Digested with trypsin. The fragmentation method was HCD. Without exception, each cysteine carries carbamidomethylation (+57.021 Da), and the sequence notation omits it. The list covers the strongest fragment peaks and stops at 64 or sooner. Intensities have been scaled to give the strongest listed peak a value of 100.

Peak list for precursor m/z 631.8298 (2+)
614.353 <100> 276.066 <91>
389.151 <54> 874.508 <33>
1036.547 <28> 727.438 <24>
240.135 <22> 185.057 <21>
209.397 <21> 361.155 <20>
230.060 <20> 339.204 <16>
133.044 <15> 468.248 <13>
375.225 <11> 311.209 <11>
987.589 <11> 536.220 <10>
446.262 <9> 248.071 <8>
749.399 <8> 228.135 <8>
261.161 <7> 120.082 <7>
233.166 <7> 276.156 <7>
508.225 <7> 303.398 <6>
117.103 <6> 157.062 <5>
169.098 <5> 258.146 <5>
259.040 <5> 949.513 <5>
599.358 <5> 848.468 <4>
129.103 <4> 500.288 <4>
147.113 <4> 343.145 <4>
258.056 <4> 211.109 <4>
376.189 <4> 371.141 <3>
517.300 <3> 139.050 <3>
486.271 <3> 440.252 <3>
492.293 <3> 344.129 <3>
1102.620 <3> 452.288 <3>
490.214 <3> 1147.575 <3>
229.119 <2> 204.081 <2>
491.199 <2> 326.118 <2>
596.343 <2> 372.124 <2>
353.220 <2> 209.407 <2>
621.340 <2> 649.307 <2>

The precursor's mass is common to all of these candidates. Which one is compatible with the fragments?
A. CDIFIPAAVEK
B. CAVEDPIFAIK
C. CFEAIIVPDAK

A, that is, CDIFIPAAVEK. Series b and y, matched ions: 14 for A, 2 for B and 2 for C.

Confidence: 99%
Peak annotations:
  120.082 immonium F
  129.103 y1-H2O
  133.044 a1
  147.113 y1
  169.098 internal PA
  229.119 internal DI
  233.166 internal IF-CO
  240.135 internal PAA
  248.071 a2
  258.056 b2-H2O
  258.146 y2-H2O
  261.161 internal IF
  276.066 b2
  276.156 y2
  339.204 internal PAAV
  353.220 internal IPAA
  361.155 a3
  371.141 b3-H2O
  375.225 y3
  376.189 internal DIF
  389.151 b3
  446.262 y4
  468.248 internal PAAVE
  508.225 a4
  517.300 y5
  536.220 b4
  596.343 y6-H2O
  614.353 y6
  649.307 b5
  727.438 y7
  874.508 y8
  987.589 y9
  1102.620 y10
Looks chimeric with: VQSTVQELFGR/2 at m/z 632.34, with b2 228.135, y4 492.293, y5 621.340, y6 749.399, y7 848.468, y8 949.513, y9 1036.547